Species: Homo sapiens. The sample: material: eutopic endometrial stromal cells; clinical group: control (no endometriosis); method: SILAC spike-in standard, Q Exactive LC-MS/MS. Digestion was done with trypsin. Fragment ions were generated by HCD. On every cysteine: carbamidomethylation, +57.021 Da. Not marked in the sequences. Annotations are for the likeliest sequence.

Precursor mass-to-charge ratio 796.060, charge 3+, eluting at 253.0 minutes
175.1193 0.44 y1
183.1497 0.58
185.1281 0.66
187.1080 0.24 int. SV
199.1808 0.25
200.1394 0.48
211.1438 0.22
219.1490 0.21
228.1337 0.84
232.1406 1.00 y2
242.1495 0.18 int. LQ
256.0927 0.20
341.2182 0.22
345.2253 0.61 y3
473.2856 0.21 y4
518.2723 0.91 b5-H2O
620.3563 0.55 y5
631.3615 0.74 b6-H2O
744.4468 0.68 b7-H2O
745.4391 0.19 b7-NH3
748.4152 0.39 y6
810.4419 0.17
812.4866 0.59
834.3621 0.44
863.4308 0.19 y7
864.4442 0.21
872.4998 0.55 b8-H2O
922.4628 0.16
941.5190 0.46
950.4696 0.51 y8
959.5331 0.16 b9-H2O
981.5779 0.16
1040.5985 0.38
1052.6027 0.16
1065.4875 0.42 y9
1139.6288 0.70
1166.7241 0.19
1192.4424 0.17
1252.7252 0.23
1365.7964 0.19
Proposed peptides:
1. Q[+0.9840]GVLHLLQSVNMDSDQFQLGR - low
2. QGVLHLLQSVN[+0.9840]MDSDQFQLGR - very low
3. QGVLHLLQ[+0.9840]SVNMDSDQFQLGR - very low
4. QGVLHLLQSVNMDSDQFQLGR as its M+1 isotope - very low
Precursor neutral mass: 2385.158 Da